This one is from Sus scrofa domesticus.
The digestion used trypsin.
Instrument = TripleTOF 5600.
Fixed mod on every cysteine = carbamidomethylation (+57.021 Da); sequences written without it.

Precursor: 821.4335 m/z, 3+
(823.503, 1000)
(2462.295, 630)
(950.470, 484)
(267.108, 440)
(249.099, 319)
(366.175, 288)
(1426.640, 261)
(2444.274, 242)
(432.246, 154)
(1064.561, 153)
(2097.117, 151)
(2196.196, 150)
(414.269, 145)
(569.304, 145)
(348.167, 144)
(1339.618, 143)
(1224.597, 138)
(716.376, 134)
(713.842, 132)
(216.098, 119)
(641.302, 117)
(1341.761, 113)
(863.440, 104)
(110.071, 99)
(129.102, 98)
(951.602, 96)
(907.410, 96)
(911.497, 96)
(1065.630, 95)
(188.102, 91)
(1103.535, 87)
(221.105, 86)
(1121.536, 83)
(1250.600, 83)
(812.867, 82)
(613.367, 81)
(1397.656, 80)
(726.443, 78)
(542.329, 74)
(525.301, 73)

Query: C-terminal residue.
K = lysine.

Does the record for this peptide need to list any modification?
Nope.

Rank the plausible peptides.
EHVFQHETLFENKPLAQGPLK, 0.99

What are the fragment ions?
414.269 (y4), 542.329 (y5), 613.367 (y6), 726.443 (y7), 823.503 (y8), 951.602 (y9), 1065.630 (y10), 1341.761 (y12), 911.497 (y16(2+)), 2097.117 (y18), 2196.196 (y19), 267.108 (b2), 366.175 (b3), 641.302 (b5), 907.410 (b7), 1121.536 (b9), 1397.656 (b11), 129.102 (y1-H2O), 525.301 (y5-NH3), 249.099 (b2-H2O), 348.167 (b3-H2O), 1103.535 (b9-H2O), 1250.600 (b10-H2O), 2462.295 (parent), 110.071 (imm H)

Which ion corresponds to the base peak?
m/z 823.503 = y8; the last 8 residues (PLAQGPLK), charge 1+.

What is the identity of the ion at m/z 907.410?
The signal at m/z 907.410 corresponds to b7, namely the first 7 residues (EHVFQHE), charge 1+.